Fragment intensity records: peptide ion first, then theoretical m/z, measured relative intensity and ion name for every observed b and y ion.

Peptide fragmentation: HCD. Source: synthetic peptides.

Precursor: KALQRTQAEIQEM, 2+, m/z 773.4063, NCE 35
(1417.710,4) = y12
(1346.673,4) = y11
(1267.712,8) = b11
(1233.589,4) = y10
(1139.653,30) = b10
(1105.531,3) = y9
(1026.569,84) = b9
(897.526,12) = b8
(826.489,13) = b7
(698.881,9) = b12++
(698.431,8) = b6
(634.359,28) = b11++
(597.383,10) = b5
(570.330,41) = b10++
(520.244,2) = y4
(513.788,100) = b9++
(449.267,11) = b8++
(413.748,8) = b7++
(407.159,11) = y3
(313.223,6) = b3
(279.101,7) = y2
(200.139,8) = b2
(150.058,54) = y1

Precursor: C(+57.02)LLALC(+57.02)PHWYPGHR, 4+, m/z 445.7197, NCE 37
(1209.537,4) = y9
(1049.506,42) = y8
(952.454,18) = y7
(815.395,94) = y6
(697.333,6) = y11++
(661.814,2) = y10++
(629.315,69) = y5
(605.272,8) = y9++
(525.257,26) = y8++
(476.730,52) = y7++
(466.252,100) = y4
(458.243,12) = b4
(408.201,1) = y6++
(387.206,25) = b3
(369.199,35) = y3
(312.178,12) = y2
(274.122,43) = b2
(233.630,9) = y4++
(175.119,50) = y1
(156.593,4) = y2++

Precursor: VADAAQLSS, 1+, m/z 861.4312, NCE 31
(756.389,12) = b8
(669.357,50) = b7
(556.273,100) = b6
(434.225,19) = y4
(428.214,83) = b5
(357.177,88) = b4
(306.166,15) = y3
(286.140,73) = b3
(193.082,18) = y2
(171.113,15) = b2